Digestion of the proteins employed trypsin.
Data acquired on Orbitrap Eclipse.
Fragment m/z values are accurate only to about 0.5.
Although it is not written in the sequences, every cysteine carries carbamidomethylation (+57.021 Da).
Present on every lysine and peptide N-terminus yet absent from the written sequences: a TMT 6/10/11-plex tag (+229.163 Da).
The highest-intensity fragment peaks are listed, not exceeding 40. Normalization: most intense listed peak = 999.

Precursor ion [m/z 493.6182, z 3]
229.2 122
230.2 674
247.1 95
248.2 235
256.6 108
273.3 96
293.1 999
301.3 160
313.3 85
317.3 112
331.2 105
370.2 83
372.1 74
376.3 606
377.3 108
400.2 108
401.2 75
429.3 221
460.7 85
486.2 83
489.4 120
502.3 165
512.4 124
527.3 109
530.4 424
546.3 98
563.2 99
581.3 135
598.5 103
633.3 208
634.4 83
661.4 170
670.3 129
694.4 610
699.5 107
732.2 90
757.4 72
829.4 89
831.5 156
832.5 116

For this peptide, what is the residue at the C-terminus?
K, that is, lysine.

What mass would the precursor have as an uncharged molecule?
1477.833 Da, where the mass equals 3 times (m/z − 1.00728).

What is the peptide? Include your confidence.
AQTMANSGIK (0.99)

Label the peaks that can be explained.
mz,ion
301.3,b1
317.3,y4++
376.3,y1
377.3,y1 iso1
429.3,b2
489.4,y2
502.3,a3
530.4,b3
546.3,y3
633.3,y4 or a4
661.4,b4